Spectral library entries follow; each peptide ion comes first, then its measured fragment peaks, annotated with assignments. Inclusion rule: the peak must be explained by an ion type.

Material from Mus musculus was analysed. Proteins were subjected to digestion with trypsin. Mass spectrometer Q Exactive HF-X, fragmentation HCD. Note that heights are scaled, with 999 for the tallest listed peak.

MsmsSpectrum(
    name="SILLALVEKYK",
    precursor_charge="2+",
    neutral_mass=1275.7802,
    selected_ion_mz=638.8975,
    peak_list={129.102: (569, "y1-H2O"), 136.076: (251, "imm(Y)"), 173.128: (999, "a2"), 199.180: (248, "IL-CO internal"), 201.123: (886, "b2"), 227.175: (164, "IL internal"), 310.177: (66, "y2"), 314.207: (401, "b3"), 417.247: (47, "y7-NH3²⁺"), 427.295: (49, "b4"), 438.275: (88, "y3"), 482.294: (43, "y8²⁺"), 498.331: (52, "b5"), 530.334: (80, "y9-NH3²⁺"), 538.839: (111, "y9²⁺"), 567.314: (101, "y4"), 666.384: (137, "y5"), 779.468: (178, "y6"), 850.503: (380, "y7"), 963.586: (233, "y8"), 1076.672: (148, "y9")}
)
Assignment confidence: almost certain

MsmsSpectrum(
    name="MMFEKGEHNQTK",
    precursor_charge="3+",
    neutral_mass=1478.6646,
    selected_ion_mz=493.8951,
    peak_list={104.053: (744, "imm(M)"), 110.072: (263, "imm(H)"), 120.081: (962, "imm(F)"), 129.102: (999, "y1-H2O"), 147.113: (390, "y1"), 235.093: (476, "a2"), 314.165: (42, "y5²⁺"), 359.194: (37, "y3-NH3"), 471.243: (233, "y8²⁺"), 526.761: (114, "y9-H2O²⁺"), 527.256: (74, "y9-NH3²⁺"), 535.765: (153, "y9²⁺"), 609.297: (582, "y10²⁺"), 627.321: (136, "y5"), 674.820: (304, "y11²⁺"), 813.386: (341, "y7"), 941.479: (136, "y8"), 1052.510: (16, "y9-H2O"), 1053.498: (23, "y9-NH3"), 1070.532: (70, "y9")}
)
Assignment confidence: almost certain

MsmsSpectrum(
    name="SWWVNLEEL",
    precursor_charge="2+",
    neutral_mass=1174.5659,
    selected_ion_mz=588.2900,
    peak_list={84.045: (239, "imm(E-H2O)"), 86.097: (999, "imm(L/I)"), 87.056: (34, "imm(N)"), 102.056: (546, "imm(E)"), 132.102: (747, "y1"), 159.092: (483, "imm(W)"), 228.134: (166, "NL internal"), 241.083: (98, "EE-H2O internal"), 243.134: (839, "y2-H2O"), 246.124: (260, "a2"), 259.093: (166, "EE internal"), 274.119: (460, "b2"), 327.204: (39, "VNL internal"), 357.178: (109, "NLE internal"), 372.175: (111, "y3-H2O"), 400.200: (136, "WVN internal"), 460.198: (255, "b3"), 486.220: (36, "NLEE internal"), 559.268: (58, "b4"), 656.278: (26, "b5-NH3"), 673.307: (33, "b5"), 769.372: (34, "b6-NH3"), 786.396: (67, "b6"), 898.412: (21, "b7-NH3")}
)
Assignment confidence: almost certain

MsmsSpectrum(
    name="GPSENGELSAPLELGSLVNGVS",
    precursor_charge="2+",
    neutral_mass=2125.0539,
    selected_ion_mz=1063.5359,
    peak_list={155.082: (197, "b2"), 271.140: (999, "VNG internal"), 340.188: (290, "PLE internal"), 370.207: (98, "VNGV internal"), 371.153: (107, "b4"), 376.185: (126, "y4"), 414.201: (80, "NGEL internal"), 453.271: (134, "PLEL internal"), 475.250: (82, "y5"), 485.201: (118, "b5"), 510.292: (132, "PLELG internal"), 597.324: (210, "PLELGS internal"), 654.234: (153, "b7-NH3"), 671.265: (205, "b7"), 714.388: (238, "y8-H2O"), 767.328: (222, "b8-NH3"), 784.349: (217, "b8"), 871.387: (133, "b9"), 924.395: (345, "b10-H2O"), 942.416: (706, "b10"), 1184.643: (287, "y12"), 1263.582: (131, "b13-H2O"), 1264.583: (136, "b13-NH3"), 1281.616: (313, "b13"), 1376.681: (118, "b14-H2O"), 1394.679: (171, "b14"), 1520.736: (342, "b16-H2O"), 1633.776: (127, "b17-H2O")}
)
Assignment confidence: almost certain